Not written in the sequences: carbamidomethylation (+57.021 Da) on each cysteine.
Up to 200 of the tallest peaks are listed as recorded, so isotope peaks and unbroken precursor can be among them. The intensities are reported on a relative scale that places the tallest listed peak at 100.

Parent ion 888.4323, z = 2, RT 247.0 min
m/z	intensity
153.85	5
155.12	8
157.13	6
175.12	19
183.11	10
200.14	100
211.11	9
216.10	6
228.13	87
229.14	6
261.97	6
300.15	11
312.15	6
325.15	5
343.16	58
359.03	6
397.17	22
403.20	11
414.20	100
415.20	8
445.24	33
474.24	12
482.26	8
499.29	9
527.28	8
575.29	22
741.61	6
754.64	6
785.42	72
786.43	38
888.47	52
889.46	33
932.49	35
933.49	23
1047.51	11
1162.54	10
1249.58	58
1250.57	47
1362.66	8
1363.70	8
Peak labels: 175.12 [y1 +R], 403.20 [y3 +NN], 474.24 [y4 +A], 575.29 [y5 +T], 785.42 [y7 +PI], 932.49 [y8 +F], 1047.51 [y9 +D], 1249.58 [y11 +SD], 1362.66 [y12 +I], 228.13 [b2 +NL], 343.16 [b3 +D], 414.20 [b4 +A], 527.28 [b5 +I], 211.11 [b2-NH3], 325.15 [b3-H2O], 397.17 [b4-NH3], 200.14 [a2], 499.29 [a5], 300.15 [internal-LDA], 229.14 [b2 iso1], 786.43 [y7 iso1], 933.49 [y8 iso1]
Potential peptides:
#1 NLDAISDDFPITANNR, probability 0.99
Modified residues: none; Chemical formula: C75H118N22O28; Monoisotopic mass: 1774.8486 Da; Bonds covered: 11 of 15; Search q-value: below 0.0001; Protein: T-complex protein 1 subunit epsilon (TRIADDRAFT_37252, B3RQ14); Observed mass: 1774.850 Da; Stretches of unproven order: N1-L2, S6-D7, P10-I11

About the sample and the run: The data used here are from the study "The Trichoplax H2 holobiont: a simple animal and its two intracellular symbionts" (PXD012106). The sample originates from Trichoplax sp. H2. Conditions of this sample: material: whole animals. The proteins underwent trypsin digestion. Recorded with HCD fragmentation (instrument: Q Exactive).